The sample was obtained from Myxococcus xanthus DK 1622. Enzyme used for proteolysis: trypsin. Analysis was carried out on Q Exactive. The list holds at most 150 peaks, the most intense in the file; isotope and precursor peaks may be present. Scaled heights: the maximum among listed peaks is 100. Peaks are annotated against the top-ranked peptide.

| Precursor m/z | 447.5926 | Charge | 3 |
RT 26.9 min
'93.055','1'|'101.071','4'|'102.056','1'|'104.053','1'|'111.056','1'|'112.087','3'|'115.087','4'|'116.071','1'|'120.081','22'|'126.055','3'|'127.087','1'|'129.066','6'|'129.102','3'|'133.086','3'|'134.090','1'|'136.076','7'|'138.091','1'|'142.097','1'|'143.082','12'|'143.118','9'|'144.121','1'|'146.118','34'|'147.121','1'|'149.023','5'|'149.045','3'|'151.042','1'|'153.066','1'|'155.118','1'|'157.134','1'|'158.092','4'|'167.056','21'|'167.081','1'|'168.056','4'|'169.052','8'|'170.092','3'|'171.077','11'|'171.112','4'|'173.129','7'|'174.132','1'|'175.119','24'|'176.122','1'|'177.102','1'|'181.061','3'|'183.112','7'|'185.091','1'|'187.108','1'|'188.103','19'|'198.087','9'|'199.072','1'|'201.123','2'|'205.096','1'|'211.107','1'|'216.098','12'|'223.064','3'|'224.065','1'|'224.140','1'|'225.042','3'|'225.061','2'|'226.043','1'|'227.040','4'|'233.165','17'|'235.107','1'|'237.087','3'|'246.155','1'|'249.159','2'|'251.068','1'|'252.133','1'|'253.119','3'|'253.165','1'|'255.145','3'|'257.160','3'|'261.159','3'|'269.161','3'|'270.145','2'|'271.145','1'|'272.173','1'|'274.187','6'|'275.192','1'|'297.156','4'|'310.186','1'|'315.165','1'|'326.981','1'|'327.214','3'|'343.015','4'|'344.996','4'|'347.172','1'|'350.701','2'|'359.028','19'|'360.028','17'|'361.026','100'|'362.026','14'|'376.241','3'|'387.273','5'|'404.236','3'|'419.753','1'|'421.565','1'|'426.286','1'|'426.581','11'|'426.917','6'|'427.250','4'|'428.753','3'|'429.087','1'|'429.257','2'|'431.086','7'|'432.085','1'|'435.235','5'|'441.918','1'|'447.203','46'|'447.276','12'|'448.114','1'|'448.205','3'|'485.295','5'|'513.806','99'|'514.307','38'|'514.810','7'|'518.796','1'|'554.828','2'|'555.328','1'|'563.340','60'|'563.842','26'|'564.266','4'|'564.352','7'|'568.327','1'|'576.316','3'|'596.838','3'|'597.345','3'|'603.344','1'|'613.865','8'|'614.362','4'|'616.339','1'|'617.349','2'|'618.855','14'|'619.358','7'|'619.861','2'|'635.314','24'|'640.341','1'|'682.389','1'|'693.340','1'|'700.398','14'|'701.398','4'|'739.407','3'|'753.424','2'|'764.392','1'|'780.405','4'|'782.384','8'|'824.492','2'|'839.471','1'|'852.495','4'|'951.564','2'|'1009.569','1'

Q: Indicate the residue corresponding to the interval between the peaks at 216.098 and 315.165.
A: Difference 99.067, in line with valine (V) (residue mass 99.068).

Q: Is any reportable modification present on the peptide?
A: No, nothing to report.

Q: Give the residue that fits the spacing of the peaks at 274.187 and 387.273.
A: The interval measures 113.086 and matches leucine or isoleucine (L/I), residue mass 113.084.

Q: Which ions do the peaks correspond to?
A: {"102.056": "immonium E", "112.087": "immonium R-17", "158.092": "y1-17", "175.119": "y1", "176.122": "y1 iso1", "188.103": "a2", "198.087": "b2-18", "199.072": "b2-17", "216.098": "b2", "257.160": "y2-17", "274.187": "y2", "275.192": "y2 iso1", "297.156": "b3-18", "315.165": "b3", "327.214": "GLR internal", "350.701": "y6^2", "387.273": "y3", "419.753": "y7-18^2", "428.753": "y7^2", "429.257": "y7^2 iso1", "441.918": "precursor-17^3", "485.295": "y8^2", "513.806": "y9^2", "514.307": "y9^2 iso1", "514.810": "y9^2 iso2", "554.828": "y10-17^2", "555.328": "y10-17^2 iso1", "563.340": "y10^2", "563.842": "y10^2 iso1", "603.344": "y5", "613.865": "y11^2", "614.362": "y11^2 iso1", "682.389": "y6-18", "700.398": "y6", "701.398": "y6 iso1", "839.471": "y7-17", "951.564": "y8-18", "1009.569": "y9-17"}

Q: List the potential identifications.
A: NTVGLRPSELVR, secure

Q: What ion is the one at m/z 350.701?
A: The ion y6^2 accounts for m/z 350.701: the last 6 residues (PSELVR), charge 2+.

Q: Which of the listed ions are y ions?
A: y1, y2, y3, y5, y6, y7, y8, y9, y10 and y11.

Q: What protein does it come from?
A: Efflux transporter, HAE1 family, MFP subunit (MXAN_5031, Q1D2D7), residues 255 to 266.